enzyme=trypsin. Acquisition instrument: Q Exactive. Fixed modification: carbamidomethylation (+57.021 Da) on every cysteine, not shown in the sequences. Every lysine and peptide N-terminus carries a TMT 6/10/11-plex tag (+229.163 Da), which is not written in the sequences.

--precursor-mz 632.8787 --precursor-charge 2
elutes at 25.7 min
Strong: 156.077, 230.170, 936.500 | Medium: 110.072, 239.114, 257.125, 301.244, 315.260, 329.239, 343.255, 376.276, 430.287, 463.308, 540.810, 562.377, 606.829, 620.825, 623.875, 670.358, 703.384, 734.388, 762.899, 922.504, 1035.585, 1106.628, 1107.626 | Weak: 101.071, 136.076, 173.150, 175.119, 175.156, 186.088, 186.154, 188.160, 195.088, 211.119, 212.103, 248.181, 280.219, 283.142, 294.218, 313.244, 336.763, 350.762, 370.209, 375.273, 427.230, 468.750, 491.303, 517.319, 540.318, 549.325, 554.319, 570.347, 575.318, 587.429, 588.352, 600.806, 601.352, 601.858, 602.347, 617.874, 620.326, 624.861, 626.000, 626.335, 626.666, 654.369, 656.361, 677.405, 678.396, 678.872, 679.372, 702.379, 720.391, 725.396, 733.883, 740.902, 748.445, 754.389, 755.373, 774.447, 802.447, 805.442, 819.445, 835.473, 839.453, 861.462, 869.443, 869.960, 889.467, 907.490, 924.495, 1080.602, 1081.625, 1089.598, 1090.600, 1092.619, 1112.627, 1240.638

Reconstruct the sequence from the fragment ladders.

The precursor's neutral mass is 1263.743 Da, given m/z 632.8787 and charge 2+.

y ladder, read from the C-terminal end, beginning with water plus a proton (19.018):
y1 376.276: +357.258 = K(+229.16)
y2 463.308: +87.032 = S
y3 562.377: +99.069 = V
y4 677.405: +115.028 = D
y5 748.445: +71.040 = A
y6 835.473: +87.028 = S
y7 922.504: +87.031 = S
MH+ - last y ion: 342.25 = L/I with the terminal +229.16

b ladder from the N-terminus, baseline proton = 1.007:
b1 343.255: +342.248 = L/I with the terminal +229.16
b2 430.287: +87.032 = S
b3 517.319: +87.032 = S
b4 588.352: +71.033 = A
b5 703.384: +115.032 = D
b6 802.447: +99.063 = V
From the final b ion to the full peptide (MH+, water subtracted): 444.29 = tentatively K(+229.16) + S, order unknown

The spectrum matches LSSADVSK, whose calculated mass is 1263.744 Da. Note that the steps do not separate L from I.

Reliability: high, 99%
Identified fragments: 230.170: whole tag | 376.276: y1 | 703.384: b5 | 562.377: y3 | 343.255: b1 | 922.504: y7 | 463.308: y2 | 315.260: a1 | 623.875: parent-H2O++ | 430.287: b2 | 677.405: y4 | 748.445: y5 | 517.319: b3 | 835.473: y6 | 802.447: b6 | 588.352: b4 | 570.347: b4-H2O